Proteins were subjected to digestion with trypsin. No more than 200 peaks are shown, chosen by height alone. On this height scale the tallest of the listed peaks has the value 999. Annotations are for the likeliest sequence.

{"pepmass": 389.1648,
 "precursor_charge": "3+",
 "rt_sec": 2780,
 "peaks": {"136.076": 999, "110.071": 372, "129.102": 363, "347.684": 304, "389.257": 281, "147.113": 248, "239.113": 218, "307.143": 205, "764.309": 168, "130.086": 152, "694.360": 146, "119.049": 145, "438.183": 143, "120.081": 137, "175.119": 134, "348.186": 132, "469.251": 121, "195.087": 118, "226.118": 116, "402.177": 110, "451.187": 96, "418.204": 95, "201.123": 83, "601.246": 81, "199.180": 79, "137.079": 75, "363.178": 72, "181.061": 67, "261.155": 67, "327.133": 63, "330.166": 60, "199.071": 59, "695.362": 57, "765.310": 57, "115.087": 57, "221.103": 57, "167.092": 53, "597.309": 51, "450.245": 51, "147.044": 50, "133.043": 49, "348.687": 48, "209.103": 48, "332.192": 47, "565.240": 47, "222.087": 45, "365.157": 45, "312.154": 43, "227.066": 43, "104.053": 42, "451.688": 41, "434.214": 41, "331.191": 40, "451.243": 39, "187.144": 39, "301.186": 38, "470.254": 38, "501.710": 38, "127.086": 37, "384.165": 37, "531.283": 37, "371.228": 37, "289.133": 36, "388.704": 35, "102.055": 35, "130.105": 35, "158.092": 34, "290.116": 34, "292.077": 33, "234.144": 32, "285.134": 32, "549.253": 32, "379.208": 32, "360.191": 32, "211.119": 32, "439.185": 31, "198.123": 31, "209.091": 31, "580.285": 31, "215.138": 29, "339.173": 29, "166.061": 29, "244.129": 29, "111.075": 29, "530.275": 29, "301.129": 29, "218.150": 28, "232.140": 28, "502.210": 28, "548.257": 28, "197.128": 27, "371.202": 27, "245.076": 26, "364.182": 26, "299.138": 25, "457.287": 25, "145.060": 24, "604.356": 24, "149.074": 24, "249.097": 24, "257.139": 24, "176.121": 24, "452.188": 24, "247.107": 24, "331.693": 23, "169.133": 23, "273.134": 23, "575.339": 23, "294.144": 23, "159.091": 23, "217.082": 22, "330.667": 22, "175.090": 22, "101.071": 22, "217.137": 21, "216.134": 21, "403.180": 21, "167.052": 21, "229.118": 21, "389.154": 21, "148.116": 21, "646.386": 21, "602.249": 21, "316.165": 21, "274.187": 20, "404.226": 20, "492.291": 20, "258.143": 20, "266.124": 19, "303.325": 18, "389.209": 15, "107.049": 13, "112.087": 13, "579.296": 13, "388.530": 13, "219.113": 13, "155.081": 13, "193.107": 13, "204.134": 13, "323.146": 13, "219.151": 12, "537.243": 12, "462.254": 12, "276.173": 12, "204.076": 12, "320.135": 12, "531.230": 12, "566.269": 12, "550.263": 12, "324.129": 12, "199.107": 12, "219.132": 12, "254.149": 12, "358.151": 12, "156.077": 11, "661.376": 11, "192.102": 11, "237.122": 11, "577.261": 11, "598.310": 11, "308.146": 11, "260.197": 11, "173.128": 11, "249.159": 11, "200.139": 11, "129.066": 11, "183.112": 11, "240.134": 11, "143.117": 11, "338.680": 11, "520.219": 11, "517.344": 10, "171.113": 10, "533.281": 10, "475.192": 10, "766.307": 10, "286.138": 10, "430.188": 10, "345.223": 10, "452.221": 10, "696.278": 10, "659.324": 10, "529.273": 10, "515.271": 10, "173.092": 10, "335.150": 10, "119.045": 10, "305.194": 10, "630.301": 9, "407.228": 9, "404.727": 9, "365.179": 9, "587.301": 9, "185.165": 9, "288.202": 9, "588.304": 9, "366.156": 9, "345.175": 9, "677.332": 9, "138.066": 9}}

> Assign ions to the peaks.
mz,ion
147.113,y1
307.143,y2
438.183,y3
601.246,y4
301.129,y4++
764.309,y5
451.187,y6++
501.710,y7++
402.177,b3
565.240,b4
129.102,y1-H2O
130.086,y1-NH3
289.133,y2-H2O
290.116,y2-NH3
247.107,b2-H2O
384.165,b3-H2O
237.122,a2
537.243,a4
104.053,Imm-M
110.071,Imm-H
133.043,Imm-C(cam)
136.076,Imm-Y
111.075,Imm-H M+1
130.105,y1-H2O M+1
137.079,Imm-Y M+1
148.116,y1 M+1
308.146,y2 M+1
403.180,b3 M+1
439.185,y3 M+1
451.688,y6++ M+1
452.188,y6++ M+2
502.210,y7++ M+1
602.249,y4 M+1
765.310,y5 M+1
766.307,y5 M+2

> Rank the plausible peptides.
{"YTHYYMC[+57.0215]K": 0.99}